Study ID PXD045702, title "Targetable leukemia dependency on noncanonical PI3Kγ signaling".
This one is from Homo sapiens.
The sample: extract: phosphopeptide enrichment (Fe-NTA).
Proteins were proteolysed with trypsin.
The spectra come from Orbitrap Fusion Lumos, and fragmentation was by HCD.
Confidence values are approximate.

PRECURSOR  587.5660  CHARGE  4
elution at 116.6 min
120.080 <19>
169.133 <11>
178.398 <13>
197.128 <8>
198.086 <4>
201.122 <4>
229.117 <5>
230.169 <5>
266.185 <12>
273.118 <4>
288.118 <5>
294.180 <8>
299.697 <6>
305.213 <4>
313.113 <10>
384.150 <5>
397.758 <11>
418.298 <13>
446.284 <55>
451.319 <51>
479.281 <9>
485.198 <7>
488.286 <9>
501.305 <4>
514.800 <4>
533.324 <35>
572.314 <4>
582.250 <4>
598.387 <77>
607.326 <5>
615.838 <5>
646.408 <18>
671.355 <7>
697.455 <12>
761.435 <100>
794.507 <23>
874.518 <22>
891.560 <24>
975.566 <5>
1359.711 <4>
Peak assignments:
m/z 451.319: y1 +K(+304.21)
m/z 598.387: y2 +F
m/z 299.697: y2++
m/z 697.455: y3 +V
m/z 794.507: y4 +P
m/z 397.758: y4++
m/z 891.560: y5 +P
m/z 446.284: y5++
m/z 418.298: b1 +(+304.21)-L
m/z 533.324: b2 +D
m/z 646.408: b3 +L
m/z 761.435: b4 +D
m/z 874.518: b5 +L
m/z 169.133: int PV-CO
m/z 197.128: int PV
m/z 201.122: int DL-CO
m/z 229.117: int DL
m/z 294.180: int PPV
m/z 120.080: Imm-F
m/z 305.213: whole tag
Call: (+304.21)-LDLDLT(+79.97)ADSQPPVFK(+304.21)
Assignment confidence: about even, 55%
Could also be: (+304.21)-LDLDLTADS(+79.97)QPPVFK(+304.21), about even, 45%
Localization is not certain.
Observed mass: 2346.235 Da